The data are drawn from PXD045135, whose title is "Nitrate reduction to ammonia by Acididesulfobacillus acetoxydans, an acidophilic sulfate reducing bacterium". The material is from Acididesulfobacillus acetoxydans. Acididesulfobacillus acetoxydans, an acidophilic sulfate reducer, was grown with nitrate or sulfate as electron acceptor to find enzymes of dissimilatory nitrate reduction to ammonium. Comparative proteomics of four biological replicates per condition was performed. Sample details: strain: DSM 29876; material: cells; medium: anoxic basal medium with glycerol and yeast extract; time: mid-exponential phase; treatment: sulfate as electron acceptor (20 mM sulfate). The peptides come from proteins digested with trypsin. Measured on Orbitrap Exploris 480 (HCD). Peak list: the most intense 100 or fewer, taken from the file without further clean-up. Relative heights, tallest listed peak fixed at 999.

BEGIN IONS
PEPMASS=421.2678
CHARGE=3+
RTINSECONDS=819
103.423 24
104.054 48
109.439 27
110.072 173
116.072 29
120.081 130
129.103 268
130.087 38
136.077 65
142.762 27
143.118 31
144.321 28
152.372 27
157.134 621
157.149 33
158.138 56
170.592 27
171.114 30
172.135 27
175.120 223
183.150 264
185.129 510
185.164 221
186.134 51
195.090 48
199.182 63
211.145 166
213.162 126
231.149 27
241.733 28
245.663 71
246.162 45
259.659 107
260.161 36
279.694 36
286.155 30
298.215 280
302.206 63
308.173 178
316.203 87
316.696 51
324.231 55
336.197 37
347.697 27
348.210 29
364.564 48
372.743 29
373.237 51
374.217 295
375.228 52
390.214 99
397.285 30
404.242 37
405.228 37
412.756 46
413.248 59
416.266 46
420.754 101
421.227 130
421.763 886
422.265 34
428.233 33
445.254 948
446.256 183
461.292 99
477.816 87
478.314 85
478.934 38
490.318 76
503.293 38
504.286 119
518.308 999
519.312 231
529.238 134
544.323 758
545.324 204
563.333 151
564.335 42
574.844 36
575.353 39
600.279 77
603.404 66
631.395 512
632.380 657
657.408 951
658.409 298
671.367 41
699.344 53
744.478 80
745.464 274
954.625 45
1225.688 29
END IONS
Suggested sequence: LGHPILLGASRK
Posterior probability: 99%
Mods: none
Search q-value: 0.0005
Protein match: Dihydropteroate synthase (DEACI_0549, A0A8S0Y1S9)
Organism: Acididesulfobacillus acetoxydans
Peak labels:
461.292  y4
231.149  y4^2+
954.625  y9
477.816  y9^2+
364.564  y10^3+ +H
574.844  y11^2+ +G
171.114  b2 +LG
308.173  b3 +H
405.228  b4 +P
518.308  b5 +I
259.659  b5^2+
631.395  b6 +L
316.203  b6^2+
744.478  b7 +L
372.743  b7^2+
129.103  y1-18
130.087  y1-17
143.118  a2
490.318  a5
603.404  a6
324.231  int(PIL)
397.285  int(ILLG)
110.072  imm H
260.161  b5^2+ iso1
478.314  y9^2+ iso1
519.312  b5 iso1